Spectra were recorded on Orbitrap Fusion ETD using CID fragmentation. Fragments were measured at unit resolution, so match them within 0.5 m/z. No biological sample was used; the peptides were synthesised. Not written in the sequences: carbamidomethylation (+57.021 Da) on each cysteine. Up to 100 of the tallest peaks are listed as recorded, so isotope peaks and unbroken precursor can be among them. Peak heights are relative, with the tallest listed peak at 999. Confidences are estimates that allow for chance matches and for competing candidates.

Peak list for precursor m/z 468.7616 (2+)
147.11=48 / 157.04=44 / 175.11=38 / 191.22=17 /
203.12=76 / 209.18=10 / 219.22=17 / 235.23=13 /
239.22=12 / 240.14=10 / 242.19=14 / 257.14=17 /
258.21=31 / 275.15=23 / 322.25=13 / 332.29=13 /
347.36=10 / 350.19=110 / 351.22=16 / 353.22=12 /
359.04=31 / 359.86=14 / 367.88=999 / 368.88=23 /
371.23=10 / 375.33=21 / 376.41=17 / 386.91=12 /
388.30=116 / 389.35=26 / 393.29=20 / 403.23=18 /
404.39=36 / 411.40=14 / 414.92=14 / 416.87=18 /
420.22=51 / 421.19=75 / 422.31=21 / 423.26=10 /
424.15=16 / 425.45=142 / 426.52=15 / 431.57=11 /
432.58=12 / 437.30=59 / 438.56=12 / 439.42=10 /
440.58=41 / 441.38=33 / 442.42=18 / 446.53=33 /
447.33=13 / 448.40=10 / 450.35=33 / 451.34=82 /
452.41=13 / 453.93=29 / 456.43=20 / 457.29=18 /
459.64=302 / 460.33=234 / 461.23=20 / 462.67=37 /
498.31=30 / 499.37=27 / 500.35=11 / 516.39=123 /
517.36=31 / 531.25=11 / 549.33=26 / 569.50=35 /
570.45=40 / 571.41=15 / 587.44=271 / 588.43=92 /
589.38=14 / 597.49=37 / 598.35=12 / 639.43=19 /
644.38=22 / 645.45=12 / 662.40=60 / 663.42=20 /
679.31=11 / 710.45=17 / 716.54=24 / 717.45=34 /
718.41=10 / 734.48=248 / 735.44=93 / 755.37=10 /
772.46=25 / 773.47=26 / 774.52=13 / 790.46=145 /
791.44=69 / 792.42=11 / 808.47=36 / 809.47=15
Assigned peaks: y1 +K at 147.11 | y3 +LQ at 388.30 | y4 +K at 516.39 | y5 +A at 587.44 | y6 +F at 734.48 | y6²⁺ at 367.88 | y7²⁺ +D at 425.45 | b2 +SD at 203.12 | b3 +F at 350.19 | b4 +A at 421.19 | b5 +K at 549.33 | b6 +L at 662.40 | b7 +Q at 790.46 | y2-NH3 at 258.21 | y5-NH3 at 570.45 | y6-NH3 at 717.45 | b6-H2O at 644.38 | b7-H2O at 772.46 | b7-NH3 at 773.47 | a2 at 175.11 | parent-H2O²⁺ at 459.64 | b3 iso1 at 351.22 | y3 iso1 at 389.35 | b4 iso1 at 422.31 | y4 iso1 at 517.36 | y5-NH3 iso1 at 571.41 | y5 iso1 at 588.43 | b6 iso1 at 663.42 | y6-NH3 iso1 at 718.41 | y6 iso1 at 735.44 | b7-NH3 iso1 at 774.52 | b7 iso1 at 791.44
Likeliest peptide: SDFAKLQK, probability 99%
Elemental formula: C42H69N11O13
Calculated monoisotopic mass: 935.5076 Da
Precursor error: +1.1 ppm
Intensity explained: 67%
Specificity: one end was not made by the enzyme
Stretches of unproven order: none